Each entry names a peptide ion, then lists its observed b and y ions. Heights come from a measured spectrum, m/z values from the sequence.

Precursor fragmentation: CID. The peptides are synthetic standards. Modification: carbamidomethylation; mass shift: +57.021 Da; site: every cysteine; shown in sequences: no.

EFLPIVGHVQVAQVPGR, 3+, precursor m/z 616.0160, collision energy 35
'175.12': 0.17 "y1"
'214.63': 0.13 "y4++"
'232.14': 0.64 "y2"
'277.12': 10.75 "b2"
'278.66': 2.19 "y5++"
'314.18': 1.54 "y6++"
'329.19': 9.00 "y3"
'363.72': 0.50 "y7++"
'390.20': 10.47 "b3"
'427.75': 0.32 "y8++"
'428.26': 6.86 "y4"
'447.25': 0.22 "b8++"
'496.78': 0.30 "b9++"
'545.81': 1.82 "y10++"
'556.32': 10.85 "y5"
'560.81': 1.22 "b10++"
'574.32': 57.32 "y11++"
'600.34': 0.92 "b5"
'610.35': 0.05 "b11++"
'623.85': 13.61 "y12++"
'627.36': 6.61 "y6"
'645.86': 1.36 "b12++"
'680.40': 6.22 "y13++"
'699.41': 1.69 "b6"
'709.89': 0.55 "b13++"
'726.43': 3.96 "y7"
'728.92': 100.00 "y14++"
'756.43': 0.46 "b7"
'759.43': 2.01 "b14++"
'785.46': 24.06 "y15++"
'836.46': 0.25 "b16++"
'854.48': 2.13 "y8"
'859.00': 0.52 "y16++"
'893.49': 0.17 "b8"
'953.55': 1.00 "y9"
'992.56': 0.18 "b9"
'1090.61': 0.06 "y10"
'1120.61': 0.10 "b10"
'1147.63': 0.12 "y11"
'1219.68': 0.09 "b11"
'1246.70': 0.02 "y12"
'1290.72': 0.04 "b12"
'1418.78': 0.01 "b13"

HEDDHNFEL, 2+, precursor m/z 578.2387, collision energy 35
'249.08': 2.06 "b4++"
'261.14': 2.32 "y2"
'267.11': 3.01 "b2"
'317.61': 1.68 "b5++"
'330.16': 0.49 "y5++"
'374.64': 22.08 "b6++"
'382.14': 2.21 "b3"
'387.67': 0.38 "y6++"
'408.21': 2.29 "y3"
'445.19': 0.98 "y7++"
'448.17': 19.59 "b7++"
'497.16': 4.04 "b4"
'509.71': 0.86 "y8++"
'512.69': 100.00 "b8++"
'522.26': 4.58 "y4"
'634.22': 8.93 "b5"
'659.31': 2.52 "y5"
'748.26': 8.97 "b6"
'774.34': 1.00 "y6"
'889.37': 4.06 "y7"
'895.33': 10.57 "b7"
'1018.41': 3.05 "y8"
'1024.38': 0.56 "b8"

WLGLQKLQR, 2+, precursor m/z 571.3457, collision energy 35
'175.12': 4.93 "y1"
'300.17': 11.40 "b2"
'303.18': 8.25 "y2"
'336.71': 1.00 "y5++"
'357.19': 13.82 "b3"
'393.25': 1.38 "y6++"
'416.26': 17.48 "y3"
'420.26': 0.44 "b7++"
'421.76': 52.39 "y7++"
'470.28': 4.59 "b4"
'478.31': 35.06 "y8++"
'484.29': 1.48 "b8++"
'544.36': 23.60 "y4"
'598.33': 3.54 "b5"
'672.42': 31.37 "y5"
'726.43': 3.99 "b6"
'785.50': 8.55 "y6"
'839.51': 4.19 "b7"
'842.52': 100.00 "y7"
'955.60': 5.55 "y8"
'967.57': 7.69 "b8"

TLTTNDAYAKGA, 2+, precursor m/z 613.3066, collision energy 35
'215.14': 20.69 "b2"
'275.17': 18.88 "y3"
'316.19': 8.58 "b3"
'346.21': 24.35 "y4"
'348.17': 0.04 "y7++"
'405.19': 0.88 "y8++"
'417.23': 2.65 "b4"
'455.72': 0.90 "y9++"
'506.24': 54.83 "y10++"
'509.27': 24.41 "y5"
'531.28': 12.04 "b5"
'540.27': 15.82 "b10++"
'562.78': 6.46 "y11++"
'568.78': 100.00 "b11++"
'580.31': 17.88 "y6"
'646.30': 6.36 "b6"
'695.34': 10.81 "y7"
'717.34': 5.10 "b7"
'809.38': 18.26 "y8"
'880.40': 9.50 "b8"
'910.43': 27.91 "y9"
'951.44': 27.73 "b9"
'1011.47': 91.89 "y10"
'1079.54': 9.61 "b10"
'1124.56': 0.30 "y11"
'1136.56': 0.99 "b11"

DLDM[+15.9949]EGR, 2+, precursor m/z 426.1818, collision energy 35
'175.12': 8.86 "y1"
'229.12': 23.47 "b2"
'232.14': 9.13 "y2"
'254.61': 0.90 "y4++"
'312.13': 18.33 "y5++"
'344.15': 13.85 "b3"
'361.18': 18.02 "y3"
'368.67': 11.00 "y6++"
'491.18': 10.22 "b4"
'508.22': 20.32 "y4"
'620.22': 6.46 "b5"
'623.25': 100.00 "y5"
'677.24': 4.32 "b6"
'736.33': 0.79 "y6"

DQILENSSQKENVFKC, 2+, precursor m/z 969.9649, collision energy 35
'307.14': 17.79 "y2"
'357.18': 32.42 "b3"
'454.21': 47.07 "y3"
'470.26': 13.21 "b4"
'526.76': 0.73 "y8++"
'553.28': 10.68 "y4"
'570.28': 1.30 "y9++"
'572.29': 1.78 "b10++"
'599.30': 18.18 "b5"
'613.80': 1.55 "y10++"
'636.81': 4.38 "b11++"
'667.32': 31.03 "y5"
'670.82': 7.55 "y11++"
'693.83': 11.35 "b12++"
'713.35': 7.84 "b6"
'735.34': 17.05 "y12++"
'743.36': 41.77 "b13++"
'791.88': 36.94 "y13++"
'796.37': 24.35 "y6"
'800.38': 16.33 "b7"
'816.90': 9.52 "b14++"
'848.42': 38.55 "y14++"
'880.94': 8.18 "b15++"
'887.41': 16.63 "b8"
'912.45': 100.00 "y15++"
'924.46': 41.70 "y7"
'1015.47': 12.77 "b9"
'1052.52': 10.63 "y8"
'1139.55': 41.02 "y9"
'1143.56': 8.59 "b10"
'1226.58': 47.71 "y10"
'1272.61': 40.67 "b11"
'1340.63': 76.27 "y11"
'1386.65': 29.08 "b12"
'1469.67': 56.54 "y12"
'1485.72': 91.80 "b13"
'1582.75': 31.03 "y13"
'1632.79': 47.78 "b14"
'1695.84': 5.20 "y14"
'1760.88': 3.79 "b15"

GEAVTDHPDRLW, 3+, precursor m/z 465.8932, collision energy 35
'187.07': 10.40 "b2"
'205.10': 2.22 "y1"
'258.11': 4.11 "b3"
'295.16': 0.37 "y4++"
'318.18': 0.20 "y2"
'343.68': 1.97 "y5++"
'357.18': 3.13 "b4"
'404.19': 0.78 "b8++"
'412.21': 1.24 "y6++"
'458.22': 0.65 "b5"
'469.73': 0.15 "y7++"
'474.28': 0.13 "y3"
'520.25': 25.85 "y8++"
'539.75': 0.05 "b10++"
'569.79': 17.14 "y9++"
'573.25': 0.17 "b6"
'596.29': 19.17 "b11++"
'605.30': 100.00 "y10++"
'686.36': 1.26 "y5"
'710.31': 0.15 "b7"
'823.42': 0.06 "y6"
'922.39': 0.02 "b9"
'938.45': 0.01 "y7"
'1039.50': 0.03 "y8"

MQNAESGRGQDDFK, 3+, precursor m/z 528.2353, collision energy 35
'260.11': 9.16 "b2"
'294.18': 16.19 "y2"
'355.16': 0.02 "y6++"
'374.15': 1.88 "b3"
'409.21': 2.32 "y3"
'433.21': 0.26 "y7++"
'437.70': 0.24 "b8++"
'445.19': 1.75 "b4"
'461.72': 1.31 "y8++"
'505.24': 4.72 "y9++"
'569.76': 7.19 "y10++"
'574.23': 1.06 "b5"
'587.75': 1.77 "b11++"
'605.28': 10.94 "y11++"
'645.26': 23.44 "b12++"
'652.29': 0.10 "y5"
'661.26': 0.28 "b6"
'662.30': 100.00 "y12++"
'709.32': 1.26 "y6"
'718.28': 6.73 "b7"
'718.80': 2.12 "b13++"
'726.33': 23.56 "y13++"
'865.42': 0.01 "y7"
'874.38': 0.27 "b8"
'922.44': 0.05 "y8"
'931.41': 0.01 "b9"
'1009.47': 0.11 "y9"
'1289.52': 0.03 "b12"

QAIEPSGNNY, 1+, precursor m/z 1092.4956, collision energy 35
'313.19': 0.10 "b3"
'410.17': 0.42 "y3"
'442.23': 1.03 "b4"
'467.19': 3.16 "y4"
'539.28': 0.26 "b5"
'554.22': 1.73 "y5"
'626.31': 1.03 "b6"
'651.27': 100.00 "y6"
'683.34': 1.33 "b7"
'780.32': 23.79 "y7"
'797.38': 3.07 "b8"
'893.40': 8.12 "y8"
'911.42': 5.48 "b9"
'964.44': 0.75 "y9"

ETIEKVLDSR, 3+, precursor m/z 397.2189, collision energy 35
'175.12': 4.74 "y1"
'189.09': 3.71 "y3++"
'231.10': 1.34 "b2"
'245.63': 30.91 "y4++"
'262.15': 12.37 "y2"
'295.17': 6.35 "y5++"
'301.16': 0.46 "b5++"
'344.18': 0.34 "b3"
'350.70': 1.18 "b6++"
'359.22': 65.04 "y6++"
'377.18': 100.00 "y3"
'407.24': 0.91 "b7++"
'423.74': 48.83 "y7++"
'464.75': 8.11 "b8++"
'473.22': 1.40 "b4"
'480.28': 21.44 "y8++"
'490.26': 81.10 "y4"
'508.27': 0.99 "b9++"
'589.33': 0.94 "y5"
'601.32': 0.31 "b5"
'700.39': 1.41 "b6"
'813.47': 0.03 "b7"

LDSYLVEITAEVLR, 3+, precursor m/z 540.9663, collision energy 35
'175.12': 13.17 "y1"
'194.14': 0.21 "y3++"
'229.12': 14.04 "b2"
'288.20': 18.54 "y2"
'294.18': 0.83 "y5++"
'316.15': 1.42 "b3"
'344.70': 1.44 "y6++"
'387.27': 46.97 "y3"
'401.25': 1.79 "y7++"
'465.77': 4.96 "y8++"
'515.30': 4.86 "y9++"
'516.31': 7.26 "y4"
'587.35': 3.88 "y5"
'592.30': 2.04 "b5"
'653.37': 1.06 "y11++"
'688.40': 19.34 "y6"
'691.37': 1.50 "b6"
'696.89': 100.00 "y12++"
'754.40': 2.02 "y13++"
'801.48': 0.48 "y7"
'820.41': 0.79 "b7"
'930.53': 0.20 "y8"
'933.49': 1.98 "b8"
'1034.54': 0.24 "b9"
'1105.58': 0.15 "b10"
'1142.68': 0.06 "y10"
'1234.62': 0.16 "b11"

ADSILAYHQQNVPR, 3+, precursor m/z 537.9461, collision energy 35
'175.12': 0.32 "y1"
'186.12': 0.01 "y3++"
'187.07': 3.54 "b2"
'243.15': 0.24 "y4++"
'272.17': 1.14 "y2"
'274.10': 2.49 "b3"
'307.17': 0.26 "y5++"
'371.20': 2.24 "y6++"
'371.24': 2.24 "y3"
'387.19': 4.93 "b4"
'436.22': 0.19 "b8++"
'439.73': 11.11 "y7++"
'485.28': 1.85 "y4"
'500.25': 7.40 "b9++"
'500.27': 7.40 "b5"
'521.26': 35.13 "y8++"
'556.78': 52.10 "y9++"
'564.28': 1.43 "b10++"
'571.31': 5.78 "b6"
'613.33': 100.00 "y10++"
'613.34': 100.00 "y5"
'621.30': 0.64 "b11++"
'669.87': 13.94 "y11++"
'670.83': 2.96 "b12++"
'713.38': 50.00 "y12++"
'719.36': 0.19 "b13++"
'734.37': 1.71 "b7"
'741.40': 0.42 "y6"
'770.90': 2.93 "y13++"
'871.43': 0.45 "b8"
'878.46': 0.15 "y7"
'999.49': 0.14 "b9"

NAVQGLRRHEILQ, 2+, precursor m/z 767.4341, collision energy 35
'260.16': 4.43 "y2"
'285.16': 11.80 "b3"
'370.21': 0.16 "b7++"
'373.24': 3.82 "y3"
'413.21': 2.28 "b4"
'448.26': 8.95 "b8++"
'470.24': 2.63 "b5"
'476.28': 2.57 "y7++"
'516.79': 31.67 "b9++"
'532.82': 2.99 "y8++"
'561.33': 6.70 "y9++"
'581.32': 98.49 "b10++"
'583.32': 5.31 "b6"
'625.36': 8.86 "y10++"
'637.86': 44.41 "b11++"
'639.35': 28.71 "y5"
'674.89': 4.16 "y11++"
'694.40': 100.00 "b12++"
'710.41': 7.43 "y12++"
'739.42': 22.69 "b7"
'795.45': 26.12 "y6"
'895.52': 29.32 "b8"
'951.55': 2.23 "y7"
'1032.58': 1.38 "b9"
'1064.63': 0.24 "y8"
'1121.65': 3.69 "y9"
'1161.62': 1.81 "b10"
'1249.71': 1.88 "y10"
'1274.71': 0.69 "b11"
'1348.78': 0.45 "y11"
'1387.79': 2.18 "b12"